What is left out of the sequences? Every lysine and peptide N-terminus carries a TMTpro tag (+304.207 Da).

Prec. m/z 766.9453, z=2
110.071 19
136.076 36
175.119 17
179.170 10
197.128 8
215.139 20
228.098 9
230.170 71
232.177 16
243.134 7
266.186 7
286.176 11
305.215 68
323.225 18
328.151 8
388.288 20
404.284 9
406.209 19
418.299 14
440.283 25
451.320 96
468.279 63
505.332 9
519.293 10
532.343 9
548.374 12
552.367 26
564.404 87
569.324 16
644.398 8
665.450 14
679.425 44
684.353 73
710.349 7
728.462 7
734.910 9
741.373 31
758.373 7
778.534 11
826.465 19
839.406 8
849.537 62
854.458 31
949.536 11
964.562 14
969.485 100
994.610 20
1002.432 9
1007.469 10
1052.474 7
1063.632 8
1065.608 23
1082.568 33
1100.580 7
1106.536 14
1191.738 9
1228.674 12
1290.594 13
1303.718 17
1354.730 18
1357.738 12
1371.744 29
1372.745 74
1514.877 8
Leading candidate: YTDGIDLK
Est. probability: 99%
Alternative assignments: nothing close
Calculated mass: 1531.8743 Da | Precursor error: +1.1 ppm | Intensity explained: 54% | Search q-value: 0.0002 | Source protein: Collagen alpha-5(VI) chain (Col6a5, A6H584) | Location: 531-538 | Protein's organism: Mus musculus | Stretches of unproven order: none
Labelled peaks:
y1 +K 451.320
y2 +L 564.404
y3 +D 679.425
y5 +GI 849.537
y6 +D 964.562
y7 +T 1065.608
b1 +Y 468.279
b2 +T 569.324
b3 +D 684.353
b4 +G 741.373
b5 +I 854.458
b6 +D 969.485
b7 +L 1082.568
a1 440.283
a5 826.465
immonium Y 136.076
intact tag 305.215

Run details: Taxonomy: Mus musculus. Sample details: strain: C57BL/6J; genotype: wild type; mixed in run: ages 6, 15, 24 and 30 months. The peptides result from digestion with trypsin. Instrument | Orbitrap Fusion Lumos.